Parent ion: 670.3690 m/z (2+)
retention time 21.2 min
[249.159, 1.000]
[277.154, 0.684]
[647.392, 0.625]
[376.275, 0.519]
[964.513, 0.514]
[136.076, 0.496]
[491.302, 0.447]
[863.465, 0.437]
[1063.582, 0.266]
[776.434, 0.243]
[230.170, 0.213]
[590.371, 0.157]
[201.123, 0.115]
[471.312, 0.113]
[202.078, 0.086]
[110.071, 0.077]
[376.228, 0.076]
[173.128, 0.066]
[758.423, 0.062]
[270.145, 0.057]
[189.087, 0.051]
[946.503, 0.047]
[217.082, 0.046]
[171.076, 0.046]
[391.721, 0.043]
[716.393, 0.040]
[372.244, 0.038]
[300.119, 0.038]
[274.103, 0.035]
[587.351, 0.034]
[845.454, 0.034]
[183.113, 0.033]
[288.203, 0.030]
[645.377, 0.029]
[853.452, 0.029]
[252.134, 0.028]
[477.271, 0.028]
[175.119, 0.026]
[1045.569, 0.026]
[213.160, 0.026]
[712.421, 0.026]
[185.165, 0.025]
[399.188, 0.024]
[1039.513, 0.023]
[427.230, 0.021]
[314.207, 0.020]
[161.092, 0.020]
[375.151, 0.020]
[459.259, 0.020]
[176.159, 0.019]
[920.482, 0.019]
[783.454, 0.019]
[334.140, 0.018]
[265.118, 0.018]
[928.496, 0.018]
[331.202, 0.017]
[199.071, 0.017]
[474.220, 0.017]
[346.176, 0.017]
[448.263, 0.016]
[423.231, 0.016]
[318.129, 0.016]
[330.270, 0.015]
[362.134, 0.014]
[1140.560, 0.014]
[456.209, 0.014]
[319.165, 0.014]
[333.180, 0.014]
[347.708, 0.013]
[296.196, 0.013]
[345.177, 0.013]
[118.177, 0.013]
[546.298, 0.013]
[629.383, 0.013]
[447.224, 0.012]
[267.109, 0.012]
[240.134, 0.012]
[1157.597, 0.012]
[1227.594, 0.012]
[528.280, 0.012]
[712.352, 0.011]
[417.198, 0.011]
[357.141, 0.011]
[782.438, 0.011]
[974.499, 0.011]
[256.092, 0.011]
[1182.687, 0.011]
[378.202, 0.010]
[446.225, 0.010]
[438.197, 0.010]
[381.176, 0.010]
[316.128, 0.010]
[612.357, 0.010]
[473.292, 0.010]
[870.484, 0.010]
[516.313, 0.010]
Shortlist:
- YIVTSEGVDK[TMT6plex], firm, 99%
Modifications: a TMT 6/10/11-plex tag on K10
Molecular formula: C57[13C]4H99N12[15N]O20
Backbone bonds with an ion: 8 of 9
Measured neutral mass: 1338.723 Da
Order not fixed by the main ion series: Y1-I2
Fragment assignments: 249.16 (a2), 277.15 (b2), 647.39 (y4), 376.28 (y1), 964.51 (y7), 136.08 (Imm-Y), 491.30 (y2), 863.47 (y6), 1063.58 (y8), 776.43 (y5), 230.17 (cleaved tag), 590.37 (y3), 201.12 (internal-VT), 173.13 (internal-VT-CO), 758.42 (y5-H2O), 189.09 (internal-TS), 946.50 (y7-H2O), 217.08 (internal-SE), 171.08 (internal-TS-H2O), 300.12 (internal-TSE-H2O), 274.10 (internal-SEG), 845.45 (y6-H2O), 183.11 (internal-VT-H2O), 477.27 (b4), 1045.57 (y8-H2O), 213.16 (internal-IV), 185.17 (internal-IV-CO), 314.21 (internal-IVT), 161.09 (internal-TS-CO), 375.15 (internal-TSEG), 459.26 (b4-H2O), 199.07 (internal-SE-H2O), 423.23 (y6-H2O 2+), 318.13 (internal-TSE), 296.20 (internal-IVT-H2O), 629.38 (y4-H2O), 417.20 (internal-VTSE), 256.09 (internal-SEG-H2O), 473.29 (y2-H2O)

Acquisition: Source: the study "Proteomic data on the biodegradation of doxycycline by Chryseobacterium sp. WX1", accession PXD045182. The sample was sourced from Chryseobacterium sp. P567. Conditions of this sample: strain: WX1; material: cells; time: 24 h; medium: doxycycline degradation medium. Protein digestion was performed with trypsin. MS/MS on Orbitrap Exploris 480, fragmentation by HCD.